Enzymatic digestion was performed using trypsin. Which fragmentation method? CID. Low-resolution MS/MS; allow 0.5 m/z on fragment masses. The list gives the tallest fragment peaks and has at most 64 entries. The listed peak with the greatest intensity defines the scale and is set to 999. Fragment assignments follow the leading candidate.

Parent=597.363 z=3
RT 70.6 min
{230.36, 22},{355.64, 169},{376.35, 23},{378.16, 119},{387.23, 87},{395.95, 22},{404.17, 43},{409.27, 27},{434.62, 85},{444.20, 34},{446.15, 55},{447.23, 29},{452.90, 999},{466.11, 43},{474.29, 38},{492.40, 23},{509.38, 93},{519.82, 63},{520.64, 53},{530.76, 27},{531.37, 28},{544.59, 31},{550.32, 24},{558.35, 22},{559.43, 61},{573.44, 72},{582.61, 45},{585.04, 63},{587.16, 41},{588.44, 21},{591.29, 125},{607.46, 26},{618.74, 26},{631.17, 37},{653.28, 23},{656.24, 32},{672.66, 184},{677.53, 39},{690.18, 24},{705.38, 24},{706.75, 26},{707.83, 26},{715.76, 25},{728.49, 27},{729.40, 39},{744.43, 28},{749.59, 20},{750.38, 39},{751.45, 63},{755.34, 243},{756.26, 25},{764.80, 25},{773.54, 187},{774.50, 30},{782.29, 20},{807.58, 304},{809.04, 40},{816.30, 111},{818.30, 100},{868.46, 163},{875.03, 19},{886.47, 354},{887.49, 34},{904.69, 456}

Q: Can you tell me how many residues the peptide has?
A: 14 residues.

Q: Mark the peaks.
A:
m/z 387.23: b5++
m/z 452.90: y8++
m/z 474.29: y4
m/z 492.40: b7++
m/z 509.38: y9++
m/z 531.37: a3
m/z 559.43: b3
m/z 573.44: y5
m/z 672.66: b4 or y12++
m/z 773.54: b5
m/z 774.50: b5 iso1
m/z 807.58: y7
m/z 886.47: b6
m/z 887.49: b6 iso1
m/z 904.69: y8

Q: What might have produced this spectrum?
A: [+229.1629]-TDLITLPPHVTVVR
Match confidence: 99%

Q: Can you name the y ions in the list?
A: y4, y5, y7, y8 and y9.

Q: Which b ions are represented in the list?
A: b3, b5, b6 and b7.

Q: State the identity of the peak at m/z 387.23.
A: m/z 387.23 is labelled b5++, which refers to the first 5 residues (TDLIT), charge 2+.

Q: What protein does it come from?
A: Leucine-rich repeat-containing protein 47 (Lrrc47, Q505F5, Mus musculus), residues 568 to 581.